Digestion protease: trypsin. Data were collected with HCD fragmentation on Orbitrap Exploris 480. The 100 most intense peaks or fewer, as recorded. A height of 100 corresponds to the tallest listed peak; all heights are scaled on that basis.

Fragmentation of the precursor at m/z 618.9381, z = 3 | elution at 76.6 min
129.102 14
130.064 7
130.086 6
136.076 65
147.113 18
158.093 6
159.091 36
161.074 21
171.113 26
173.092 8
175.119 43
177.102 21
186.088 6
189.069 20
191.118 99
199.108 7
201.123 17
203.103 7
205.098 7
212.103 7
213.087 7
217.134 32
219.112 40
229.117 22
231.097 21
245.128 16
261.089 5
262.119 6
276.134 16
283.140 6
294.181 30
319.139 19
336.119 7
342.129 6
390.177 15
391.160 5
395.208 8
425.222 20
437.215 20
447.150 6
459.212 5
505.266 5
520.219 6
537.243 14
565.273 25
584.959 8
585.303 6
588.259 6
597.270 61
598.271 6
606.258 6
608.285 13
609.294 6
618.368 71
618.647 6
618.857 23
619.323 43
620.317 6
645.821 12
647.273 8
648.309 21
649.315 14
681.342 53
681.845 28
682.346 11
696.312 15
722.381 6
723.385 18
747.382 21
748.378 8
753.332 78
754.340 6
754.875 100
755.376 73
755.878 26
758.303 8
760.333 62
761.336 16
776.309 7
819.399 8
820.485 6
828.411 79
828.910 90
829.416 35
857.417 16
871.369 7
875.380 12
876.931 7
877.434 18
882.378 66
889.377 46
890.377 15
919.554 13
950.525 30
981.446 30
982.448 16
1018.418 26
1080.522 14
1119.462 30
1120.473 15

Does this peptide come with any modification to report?
No, there is none to report.

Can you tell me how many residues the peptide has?
Number of residues: 16.

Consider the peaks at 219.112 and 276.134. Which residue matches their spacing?
Gap 57.022: glycine (G), residue mass 57.021.

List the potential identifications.
1. AFGFNAQTEEYGDMFK | almost certain, 99%

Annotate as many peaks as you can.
[(129.102, "y1-H2O"), (130.086, "y1-NH3"), (136.076, "immonium Y"), (147.113, "y1"), (191.118, "a2"), (219.112, "b2"), (276.134, "b3"), (294.181, "y2"), (319.139, "internal-GFN"), (336.119, "internal-YGD"), (390.177, "internal-GFNA"), (425.222, "y3"), (520.219, "b5-NH3"), (537.243, "b5"), (597.270, "y5"), (598.271, "y5 iso1"), (608.285, "b6"), (760.333, "y6"), (761.336, "y6 iso1"), (871.369, "y7-H2O"), (889.377, "y7"), (890.377, "y7 iso1"), (1018.418, "y8"), (1119.462, "y9"), (1120.473, "y9 iso1")]
Likely also present: GMETEVEVVEGMQFDR (3+, m/z 619.28): y1 175.119, b2 189.069, y3 437.215, y4 565.273, b6 647.273, y5 696.312, y6 753.332, b7 776.309, b8 875.380, y7 882.378, y8 981.446